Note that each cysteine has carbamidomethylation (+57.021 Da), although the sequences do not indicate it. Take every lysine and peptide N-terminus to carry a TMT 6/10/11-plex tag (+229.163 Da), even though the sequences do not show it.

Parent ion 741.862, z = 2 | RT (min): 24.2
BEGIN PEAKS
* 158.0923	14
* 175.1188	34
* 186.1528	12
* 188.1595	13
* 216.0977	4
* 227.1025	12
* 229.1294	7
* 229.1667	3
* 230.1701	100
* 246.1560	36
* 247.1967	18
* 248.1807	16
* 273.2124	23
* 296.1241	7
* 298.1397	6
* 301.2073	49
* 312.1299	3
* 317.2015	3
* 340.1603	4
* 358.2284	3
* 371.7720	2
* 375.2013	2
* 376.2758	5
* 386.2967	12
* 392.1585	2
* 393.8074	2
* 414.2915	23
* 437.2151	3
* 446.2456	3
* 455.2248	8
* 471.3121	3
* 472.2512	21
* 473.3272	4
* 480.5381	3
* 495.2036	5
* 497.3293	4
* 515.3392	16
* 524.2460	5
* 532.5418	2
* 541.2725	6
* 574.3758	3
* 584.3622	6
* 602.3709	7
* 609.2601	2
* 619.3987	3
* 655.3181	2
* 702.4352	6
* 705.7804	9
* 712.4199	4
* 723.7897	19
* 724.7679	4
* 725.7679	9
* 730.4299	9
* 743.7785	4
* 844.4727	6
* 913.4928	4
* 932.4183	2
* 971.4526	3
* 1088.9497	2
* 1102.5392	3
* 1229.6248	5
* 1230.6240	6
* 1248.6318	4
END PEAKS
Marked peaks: {"175.12": "y1", "246.16": "y2", "375.20": "y3", "472.25": "y4", "301.21": "b1", "414.29": "b2", "515.34": "b3", "602.37": "b4", "730.43": "b5", "844.47": "b6", "158.09": "y1-NH3", "229.13": "y2-NH3", "455.22": "y4-NH3", "541.27": "y5-H3PO4", "655.32": "y6-H3PO4", "971.45": "y9-H3PO4", "497.33": "b3-H2O", "584.36": "b4-H2O", "712.42": "b5-H2O", "913.49": "b7-H3PO4", "273.21": "a1", "386.30": "a2", "574.38": "a4", "702.44": "a5", "216.10": "internal-SQ", "227.10": "internal-PE", "298.14": "internal-PEA", "230.17": "intact tag"}
Top hit: AITSQNS[+79.9663]PEAR (99%)
Modifications: phosphorylation on S7
Formula: C55[13C]4H101N17[15N]O24P
Theoretical neutral mass: 1481.7078 Da
Share of listed intensity explained: 69%
Bond coverage: 10 of 10
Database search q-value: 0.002
From protein: Transcription elongation factor A protein 1 (TCEA1, P23193)
Organism: Homo sapiens
Precursor neutral mass: 1481.709 Da
Stretches of unproven order: none

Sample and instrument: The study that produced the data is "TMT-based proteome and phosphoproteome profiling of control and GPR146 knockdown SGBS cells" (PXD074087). Derived from Homo sapiens. The study asks how the orphan receptor GPR146 shapes protein abundance and phosphorylation signalling in human SGBS preadipocytes. Control and GPR146 knockdown cells (three replicates each) were multiplexed with TMT6plex and analysed as total proteome input and as TiO2-enriched phosphopeptides, each fractionated by high-pH reversed phase. Urea lysis, TCEP/chloroacetamide, Lys-C/trypsin digestion, HLB desalting; TiO2 phosphopeptide enrichment; TMT6plex labelling, pooling, high-pH RP fractionation; nLC1000 with 50 cm EasySpray C18, 70 min gradient, Orbitrap Fusion Lumos DDA positive mode, HCD. Recorded for this sample: strain: SGBS; material: preadipocyte cells; extract: TiO2-enriched phosphopeptides; multiplexed conditions: control and GPR146 knockdown, 3 replicates each. The digesting enzyme was trypsin. Instrument: Orbitrap Fusion Lumos, HCD.